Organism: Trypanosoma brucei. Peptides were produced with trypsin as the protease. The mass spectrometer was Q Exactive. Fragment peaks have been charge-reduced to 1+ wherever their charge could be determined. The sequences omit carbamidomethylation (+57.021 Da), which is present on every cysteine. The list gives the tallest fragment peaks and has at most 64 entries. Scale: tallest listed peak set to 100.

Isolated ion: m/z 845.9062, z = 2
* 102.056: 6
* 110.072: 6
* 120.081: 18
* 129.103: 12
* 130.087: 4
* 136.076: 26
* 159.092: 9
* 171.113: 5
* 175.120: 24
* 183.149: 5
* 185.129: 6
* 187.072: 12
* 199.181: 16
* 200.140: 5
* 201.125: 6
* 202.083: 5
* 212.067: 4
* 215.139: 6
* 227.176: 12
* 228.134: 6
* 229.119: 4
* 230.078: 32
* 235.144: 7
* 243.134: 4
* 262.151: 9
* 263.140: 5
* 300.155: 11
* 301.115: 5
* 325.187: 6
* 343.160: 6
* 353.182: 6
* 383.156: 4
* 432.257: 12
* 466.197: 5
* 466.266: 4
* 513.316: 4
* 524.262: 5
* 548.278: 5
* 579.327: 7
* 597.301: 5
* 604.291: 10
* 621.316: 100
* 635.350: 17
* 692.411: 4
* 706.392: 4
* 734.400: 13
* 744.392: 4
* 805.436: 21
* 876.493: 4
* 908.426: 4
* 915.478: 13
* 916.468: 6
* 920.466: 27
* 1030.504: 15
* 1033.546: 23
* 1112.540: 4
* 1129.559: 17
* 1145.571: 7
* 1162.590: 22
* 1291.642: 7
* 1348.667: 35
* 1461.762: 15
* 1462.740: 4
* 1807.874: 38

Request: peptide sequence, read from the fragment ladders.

Neutral precursor mass: 1689.798 Da, from m/z 845.9062 at charge 2+.

y series read C-terminus first; origin at water plus a proton (19.018):
y1 175.120: +156.102 = R
y3 524.262: +349.142 = a gap, perhaps W + Y
y4 621.316: +97.054 = P
y5 734.400: +113.084 = L/I
y6 805.436: +71.036 = A
y7 920.466: +115.030 = D
y8 1033.546: +113.080 = L/I
y9 1162.590: +129.044 = E
y10 1291.642: +129.052 = E
y11 1348.667: +57.025 = G
What is left from the last y ion to MH+: 342.14 = a gap, not read here

Reading the b ions from the N-terminus, with a proton (1.007) as the start:
b2 230.078: +229.071 = a gap, perhaps D + N
b3 343.160: +113.082 = L/I

These singly charged ions give only part of the sequence: <229.071>LGEELDALP<349.142>R. I and L are not distinguished.

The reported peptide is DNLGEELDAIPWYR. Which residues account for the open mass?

DN accounts for the 229.071 gap (calc. 229.070).
WY accounts for the 349.142 gap (calc. 349.143).
The whole peptide comes to 1689.800 Da, against 1689.798 measured.

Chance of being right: 99%
Labelled peaks:
102.056,E immonium
136.076,Y immonium
159.092,W immonium
171.113,internal LG
175.120,y1
185.129,internal AI
187.072,internal GE
200.140,internal NL-CO
201.125,internal LD-CO
202.083,a2
212.067,b2-H2O
215.139,internal EL-CO
228.134,internal NL
229.119,internal LD
230.078,b2
243.134,internal EL
300.155,internal LGE
343.160,b3
383.156,b4-NH3
524.262,y3
604.291,y4-NH3
621.316,y4
734.400,y5
805.436,y6
920.466,y7
1033.546,y8
1145.571,y9-NH3
1162.590,y9
1291.642,y10
1348.667,y11